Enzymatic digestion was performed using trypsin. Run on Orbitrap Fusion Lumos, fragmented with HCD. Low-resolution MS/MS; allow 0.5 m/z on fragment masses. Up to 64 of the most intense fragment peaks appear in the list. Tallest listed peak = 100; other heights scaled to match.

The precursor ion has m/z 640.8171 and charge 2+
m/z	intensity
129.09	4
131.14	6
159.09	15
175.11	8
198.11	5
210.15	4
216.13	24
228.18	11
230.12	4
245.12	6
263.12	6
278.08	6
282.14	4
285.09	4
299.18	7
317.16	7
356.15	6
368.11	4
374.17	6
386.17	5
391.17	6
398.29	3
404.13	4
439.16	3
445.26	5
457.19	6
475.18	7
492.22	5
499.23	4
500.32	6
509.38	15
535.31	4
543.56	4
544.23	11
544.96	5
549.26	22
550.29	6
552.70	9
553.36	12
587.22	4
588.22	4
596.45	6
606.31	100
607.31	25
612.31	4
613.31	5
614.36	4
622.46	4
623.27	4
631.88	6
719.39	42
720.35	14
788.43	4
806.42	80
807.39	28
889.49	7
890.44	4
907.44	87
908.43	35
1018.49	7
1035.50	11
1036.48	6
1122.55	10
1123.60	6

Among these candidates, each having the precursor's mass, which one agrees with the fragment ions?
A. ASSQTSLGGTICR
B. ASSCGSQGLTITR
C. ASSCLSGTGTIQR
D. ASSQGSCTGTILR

A, i.e. ASSQTSLGGTICR.

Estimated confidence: 99%
Annotation: 131.14 a2+, 159.09 b2+, 175.11 y1+, 228.18 b3-H2O+, 278.08 y2+, 356.15 b4-H2O+, 391.17 y3+, 457.19 b5-H2O+, 492.22 y4+, 509.38 y10-H2O++, 544.23 b6-H2O+, 549.26 y5+, 550.29 y5+ 13C, 552.70 y11-H2O++, 606.31 y6+, 607.31 y6+ 13C, 631.88 prec-H2O++, 719.39 y7+, 720.35 y7+ 13C, 788.43 y8-H2O+, 806.42 y8+, 807.39 y8+ 13C, 889.49 y9-H2O+, 907.44 y9+, 908.43 y9+ 13C, 1018.49 y10-NH3+, 1035.50 y10+, 1036.48 y10+ 13C, 1122.55 y11+, 1123.60 y11+ 13C